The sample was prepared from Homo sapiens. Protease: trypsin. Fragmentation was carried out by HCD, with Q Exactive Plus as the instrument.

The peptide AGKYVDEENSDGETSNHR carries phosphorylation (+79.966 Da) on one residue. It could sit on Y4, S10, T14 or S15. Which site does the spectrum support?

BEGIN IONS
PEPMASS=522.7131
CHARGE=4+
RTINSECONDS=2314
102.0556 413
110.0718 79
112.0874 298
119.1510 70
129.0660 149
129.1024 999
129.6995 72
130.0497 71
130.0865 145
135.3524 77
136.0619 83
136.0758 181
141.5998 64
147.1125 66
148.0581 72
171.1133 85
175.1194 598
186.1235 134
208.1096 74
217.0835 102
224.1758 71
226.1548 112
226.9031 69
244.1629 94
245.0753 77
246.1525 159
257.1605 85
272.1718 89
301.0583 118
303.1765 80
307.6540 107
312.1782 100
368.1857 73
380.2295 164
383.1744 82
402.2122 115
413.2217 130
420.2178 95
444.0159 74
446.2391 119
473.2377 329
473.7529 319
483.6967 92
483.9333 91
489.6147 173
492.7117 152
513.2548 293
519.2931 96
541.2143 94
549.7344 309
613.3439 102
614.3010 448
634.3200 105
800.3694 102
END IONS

Site = S10; peptide = AGKYVDEENS(ph)DGETSNHR. Ion evidence (y5++ at 307.6540, y5 at 614.3010 and y7 at 800.3694) fits S10, not T14. S10 accounts for y5++ at 307.6540, y4 at 513.2548 and y5 at 614.3010, which S15 cannot do. Compatible with b5 at 519.2931 and b6 at 634.3200: S10. Not compatible: Y4.

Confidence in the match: 99%
Peak assignments: imm. E 102.0556, imm. H 110.0718, imm. R-NH3 112.0874, b2 129.0660, imm. Y 136.0758, y1 175.1194, b3 257.1605, y5++ 307.6540, y2 312.1782, b4-H2O 402.2122, y9-H3PO4++ 492.7117, y4 513.2548, b5 519.2931, y10-H3PO4++ 549.7344, y5 614.3010, b6 634.3200, y7 800.3694